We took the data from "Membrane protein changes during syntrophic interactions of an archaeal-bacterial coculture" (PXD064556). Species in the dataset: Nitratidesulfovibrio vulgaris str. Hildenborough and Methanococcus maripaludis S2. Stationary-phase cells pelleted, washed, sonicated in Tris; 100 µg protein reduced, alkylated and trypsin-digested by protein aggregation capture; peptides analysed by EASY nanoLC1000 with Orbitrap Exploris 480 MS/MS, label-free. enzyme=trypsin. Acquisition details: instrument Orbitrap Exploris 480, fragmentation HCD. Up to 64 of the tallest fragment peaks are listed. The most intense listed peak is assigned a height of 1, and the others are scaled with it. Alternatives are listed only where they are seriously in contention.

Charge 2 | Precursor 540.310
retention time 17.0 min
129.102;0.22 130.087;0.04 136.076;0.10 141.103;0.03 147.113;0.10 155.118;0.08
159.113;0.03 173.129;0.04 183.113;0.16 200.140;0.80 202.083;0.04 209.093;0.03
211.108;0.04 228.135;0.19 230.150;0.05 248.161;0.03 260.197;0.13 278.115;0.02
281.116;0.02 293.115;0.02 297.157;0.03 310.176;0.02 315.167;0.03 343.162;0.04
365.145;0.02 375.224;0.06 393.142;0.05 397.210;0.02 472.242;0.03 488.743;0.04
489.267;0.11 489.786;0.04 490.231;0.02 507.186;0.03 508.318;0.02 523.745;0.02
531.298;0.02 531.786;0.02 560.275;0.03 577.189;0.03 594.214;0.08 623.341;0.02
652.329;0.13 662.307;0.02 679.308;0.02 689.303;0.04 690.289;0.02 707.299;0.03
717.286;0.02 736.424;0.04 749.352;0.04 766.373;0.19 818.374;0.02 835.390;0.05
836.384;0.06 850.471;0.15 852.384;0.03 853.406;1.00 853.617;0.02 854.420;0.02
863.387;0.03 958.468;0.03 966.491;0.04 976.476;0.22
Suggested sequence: TKNIDFITK
Estimated confidence: 90%
Modifications: none; Formula: C49H82N12O15; Monoisotopic mass: 1078.6023 Da; Bond coverage: 7 of 8; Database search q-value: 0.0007; Protein's organism: Methanococcus maripaludis; Order not fixed by the main ion series: F6-I7
Peaks accounted for: [(129.102, "y1-H2O"), (850.471, "y7"), (147.113, "y1"), (230.150, "b2"), (130.087, "y1-NH3"), (736.424, "y6"), (489.786, "y8^2"), (248.161, "y2"), (623.341, "y5"), (508.318, "y4")]
Probably co-isolated: NLSNYNDLK (2+), giving b2 228.135, y2 260.197, b3 315.167, y3 375.224, y4 489.267, y5 652.329, y6 766.373, y7 853.406, y8 966.491